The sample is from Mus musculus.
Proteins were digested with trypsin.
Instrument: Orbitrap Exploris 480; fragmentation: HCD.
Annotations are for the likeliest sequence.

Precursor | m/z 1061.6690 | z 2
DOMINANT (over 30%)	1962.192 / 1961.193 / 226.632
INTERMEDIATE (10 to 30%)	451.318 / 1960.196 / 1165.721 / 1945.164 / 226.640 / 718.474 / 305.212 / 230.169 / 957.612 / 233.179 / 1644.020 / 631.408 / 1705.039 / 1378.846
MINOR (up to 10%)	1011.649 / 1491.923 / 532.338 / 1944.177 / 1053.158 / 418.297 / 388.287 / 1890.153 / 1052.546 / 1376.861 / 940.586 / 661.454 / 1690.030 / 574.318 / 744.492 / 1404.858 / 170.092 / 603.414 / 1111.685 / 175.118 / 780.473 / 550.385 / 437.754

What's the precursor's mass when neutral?
Take the m/z, subtract 1.00728, multiply what remains by 2, and you get 2121.323 Da.

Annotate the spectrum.
y1 +K[TMTpro] (451.32), y3 +PI (661.45), y4 +G (718.47), y7 +PPV (1011.65), y9 +PG (1165.72), y11 +GR (1378.85), y12 +L (1491.92), y14 +NV (1705.04), b1 +[TMTpro]-L (418.30), b2 +N (532.34), b3 +V (631.41), b4 +L (744.49), b6 +GR (957.61), b8 +PG (1111.69), b11 +PPV (1404.86), b6-NH3 (940.59), a3 (603.41), a11 (1376.86), p-NH3++ (1053.16), cleaved tag (305.21)

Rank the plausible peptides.
[TMTpro]-LNVLGRPGPPVGPIK[TMTpro]
P(correct): 0.99
Alternatives: n/a

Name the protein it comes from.
Titin (Ttn, A2ASS6), residues 18000 to 18014.